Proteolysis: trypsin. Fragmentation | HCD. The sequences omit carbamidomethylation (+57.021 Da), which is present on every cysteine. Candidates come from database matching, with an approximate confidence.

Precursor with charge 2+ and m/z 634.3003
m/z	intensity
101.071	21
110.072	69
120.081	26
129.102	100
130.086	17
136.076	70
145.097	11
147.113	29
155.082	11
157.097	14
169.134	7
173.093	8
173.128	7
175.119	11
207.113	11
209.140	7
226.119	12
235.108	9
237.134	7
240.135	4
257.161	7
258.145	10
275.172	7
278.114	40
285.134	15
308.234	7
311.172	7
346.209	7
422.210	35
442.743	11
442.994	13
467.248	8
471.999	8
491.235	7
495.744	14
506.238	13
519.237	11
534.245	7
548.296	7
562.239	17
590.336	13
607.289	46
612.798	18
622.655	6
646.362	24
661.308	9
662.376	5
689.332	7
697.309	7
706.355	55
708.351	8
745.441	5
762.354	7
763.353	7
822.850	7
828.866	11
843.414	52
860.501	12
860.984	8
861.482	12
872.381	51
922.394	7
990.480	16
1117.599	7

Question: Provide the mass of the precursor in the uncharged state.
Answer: Applying (m/z − 1.00728) × 2 yields 1266.586 Da.

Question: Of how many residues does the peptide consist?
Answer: The peptide has 10 residues.

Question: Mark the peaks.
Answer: 101.071 imm Q; 110.072 imm H; 120.081 imm F; 129.102 y1-18; 130.086 y1-17; 136.076 imm Y; 147.113 y1; 209.140 int(HV-28); 237.134 int(HV); 257.161 y2-18; 258.145 y2-17; 275.172 y2; 278.114 b2; 285.134 int(FH); 346.209 y3; 422.210 y7(2+); 495.744 y8(2+); 506.238 y4; 534.245 a4; 562.239 b4; 607.289 y5; 661.308 b5; 689.332 y6-17; 706.355 y6; 762.354 b6; 843.414 y7; 922.394 b7; 990.480 y8

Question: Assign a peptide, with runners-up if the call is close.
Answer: {"(carb)-AYFHVTCAQK": "99%"}